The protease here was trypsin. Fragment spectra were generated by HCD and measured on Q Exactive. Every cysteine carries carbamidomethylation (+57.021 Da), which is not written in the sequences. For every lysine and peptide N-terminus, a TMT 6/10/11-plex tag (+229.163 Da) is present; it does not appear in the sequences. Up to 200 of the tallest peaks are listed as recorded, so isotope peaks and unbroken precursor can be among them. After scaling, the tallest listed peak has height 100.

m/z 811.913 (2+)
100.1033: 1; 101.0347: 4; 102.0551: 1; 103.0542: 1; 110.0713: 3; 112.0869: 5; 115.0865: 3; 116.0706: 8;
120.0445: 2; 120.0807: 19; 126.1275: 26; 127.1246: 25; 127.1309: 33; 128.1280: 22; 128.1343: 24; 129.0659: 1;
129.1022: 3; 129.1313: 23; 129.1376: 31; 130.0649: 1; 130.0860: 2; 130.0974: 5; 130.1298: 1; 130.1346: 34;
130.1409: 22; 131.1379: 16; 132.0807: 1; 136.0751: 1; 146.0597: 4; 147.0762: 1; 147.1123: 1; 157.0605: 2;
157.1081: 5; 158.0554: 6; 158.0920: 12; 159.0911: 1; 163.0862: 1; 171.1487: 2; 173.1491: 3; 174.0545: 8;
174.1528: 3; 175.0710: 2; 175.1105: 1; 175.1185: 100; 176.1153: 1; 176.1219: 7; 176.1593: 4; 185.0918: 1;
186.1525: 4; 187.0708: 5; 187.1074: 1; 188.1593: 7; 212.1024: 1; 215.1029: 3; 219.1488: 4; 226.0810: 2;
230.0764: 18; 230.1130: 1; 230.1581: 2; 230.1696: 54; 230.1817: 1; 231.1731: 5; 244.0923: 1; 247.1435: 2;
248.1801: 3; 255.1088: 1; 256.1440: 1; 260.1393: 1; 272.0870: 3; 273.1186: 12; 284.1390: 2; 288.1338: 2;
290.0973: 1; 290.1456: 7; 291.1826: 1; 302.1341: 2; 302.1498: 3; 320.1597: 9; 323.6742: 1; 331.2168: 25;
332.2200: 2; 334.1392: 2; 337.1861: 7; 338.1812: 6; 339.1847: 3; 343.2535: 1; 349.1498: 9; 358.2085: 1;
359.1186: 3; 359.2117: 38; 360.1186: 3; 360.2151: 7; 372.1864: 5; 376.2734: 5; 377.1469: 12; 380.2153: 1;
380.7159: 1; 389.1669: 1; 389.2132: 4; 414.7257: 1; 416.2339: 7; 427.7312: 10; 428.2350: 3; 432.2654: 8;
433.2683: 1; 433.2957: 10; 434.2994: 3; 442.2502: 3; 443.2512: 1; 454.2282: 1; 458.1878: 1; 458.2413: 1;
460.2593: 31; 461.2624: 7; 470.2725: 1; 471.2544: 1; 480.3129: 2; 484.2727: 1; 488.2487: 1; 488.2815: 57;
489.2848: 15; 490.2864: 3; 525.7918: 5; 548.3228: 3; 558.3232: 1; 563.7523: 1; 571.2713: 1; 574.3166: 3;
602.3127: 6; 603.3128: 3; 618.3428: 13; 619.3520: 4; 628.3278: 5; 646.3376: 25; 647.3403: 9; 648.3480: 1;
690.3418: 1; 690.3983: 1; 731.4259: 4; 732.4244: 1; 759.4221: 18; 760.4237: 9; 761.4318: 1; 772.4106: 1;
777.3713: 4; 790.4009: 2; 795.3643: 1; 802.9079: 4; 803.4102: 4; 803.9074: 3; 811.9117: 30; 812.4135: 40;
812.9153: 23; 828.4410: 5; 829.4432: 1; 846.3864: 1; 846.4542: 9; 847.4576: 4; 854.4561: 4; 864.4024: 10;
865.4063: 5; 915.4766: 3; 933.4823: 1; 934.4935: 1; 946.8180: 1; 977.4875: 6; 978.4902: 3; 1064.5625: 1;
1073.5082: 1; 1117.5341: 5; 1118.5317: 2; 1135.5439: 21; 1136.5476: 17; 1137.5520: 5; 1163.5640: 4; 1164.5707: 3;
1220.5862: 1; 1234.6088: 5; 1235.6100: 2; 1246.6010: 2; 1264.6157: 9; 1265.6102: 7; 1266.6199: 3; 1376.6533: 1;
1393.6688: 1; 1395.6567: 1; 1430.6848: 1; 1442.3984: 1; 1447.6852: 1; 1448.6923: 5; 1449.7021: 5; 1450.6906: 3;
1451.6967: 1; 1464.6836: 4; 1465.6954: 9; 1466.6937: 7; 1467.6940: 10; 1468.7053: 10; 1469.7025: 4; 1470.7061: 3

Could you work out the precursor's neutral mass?
Computed: 1621.811 Da. Method: (m/z − 1.00728) × 2.

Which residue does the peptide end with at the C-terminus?
Residue: arginine (R).

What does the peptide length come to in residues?
Number of residues: 12.

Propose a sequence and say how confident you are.
* ETWLSSSDVVDR	firm, 99%

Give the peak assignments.
| m/z | ion |
|---|---|
| 175.1185 | y(1) |
| 290.1456 | y(2) |
| 389.2132 | y(3) |
| 488.2815 | y(4) |
| 690.3418 | y(6) |
| 777.3713 | y(7) |
| 864.4024 | y(8) |
| 977.4875 | y(9) |
| 1163.5640 | y(10) |
| 1264.6157 | y(11) |
| 359.2117 | b(1) |
| 460.2593 | b(2) |
| 646.3376 | b(3) |
| 759.4221 | b(4) |
| 846.4542 | b(5) |
| 933.4823 | b(6) |
| 1135.5439 | b(8) |
| 1234.6088 | b(9) |
| 157.1081 | y(1)-H2O |
| 158.0920 | y(1)-NH3 |
| 273.1186 | y(2)-NH3 |
| 372.1864 | y(3)-NH3 |
| 470.2725 | y(4)-H2O |
| 471.2544 | y(4)-NH3 |
| 846.3864 | y(8)-H2O |
| 1246.6010 | y(11)-H2O |
| 442.2502 | b(2)-H2O |
| 628.3278 | b(3)-H2O |
| 828.4410 | b(5)-H2O |
| 915.4766 | b(6)-H2O |
| 1117.5341 | b(8)-H2O |
| 1430.6848 | b(11)-H2O |
| 331.2168 | a(1) |
| 432.2654 | a(2) |
| 618.3428 | a(3) |
| 731.4259 | a(4) |
| 802.9079 | parent-H2O^2 |
| 811.9117 | parent^2 |
| 147.0762 | int(SS-CO) |
| 157.0605 | int(SS-H2O) |
| 175.0710 | int(SS) |
| 187.1074 | int(DV-CO) |
| 215.1029 | int(DV) |
| 260.1393 | int(TW-CO) |
| 272.0870 | int(SSD-H2O) |
| 288.1338 | int(TW) |
| 290.0973 | int(SSD) |
| 302.1341 | int(SDV) |
| 389.1669 | int(SSDV) |
| 488.2487 | int(TWLS) |
| 102.0551 | E immonium |
| 112.0869 | R-NH3 immonium |
| 159.0911 | W immonium |
| 230.1696 | intact tag |
| 126.1275 | tag reporter |
| 127.1246 | tag reporter |
| 127.1309 | tag reporter |
| 128.1280 | tag reporter |
| 128.1343 | tag reporter |
| 129.1313 | tag reporter |
| 129.1376 | tag reporter |
| 130.1298 | tag reporter |
| 130.1346 | tag reporter |
| 130.1409 | tag reporter |
| 131.1379 | tag reporter |
| 176.1219 | y(1)+i |
| 231.1731 | intact tag+i |
| 332.2200 | a(1)+i |
| 360.2151 | b(1)+i |
| 433.2683 | a(2)+i |
| 443.2512 | b(2)-H2O+i |
| 461.2624 | b(2)+i |
| 489.2848 | y(4)+i |
| 490.2864 | y(4)+2i |
| 619.3520 | a(3)+i |
| 647.3403 | b(3)+i |
| 648.3480 | b(3)+2i |
| 732.4244 | a(4)+i |
| 760.4237 | b(4)+i |
| 761.4318 | b(4)+2i |
| 803.4102 | parent-H2O^2+i |
| 803.9074 | parent-H2O^2+2i |
| 812.4135 | parent^2+i |
| 812.9153 | parent^2+2i |
| 829.4432 | b(5)-H2O+i |
| 847.4576 | b(5)+i |
| 865.4063 | y(8)+i |
| 934.4935 | b(6)+i |
| 978.4902 | y(9)+i |
| 1118.5317 | b(8)-H2O+i |
| 1136.5476 | b(8)+i |
| 1137.5520 | b(8)+2i |
| 1164.5707 | y(10)+i |
| 1235.6100 | b(9)+i |
| 1265.6102 | y(11)+i |
| 1266.6199 | y(11)+2i |

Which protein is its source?
Cardiomyopathy-associated protein 5 (Cmya5, Q70KF4), residues 2164 to 2175.

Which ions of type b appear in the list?
b1, b2, b3, b4, b5, b6, b8 and b9.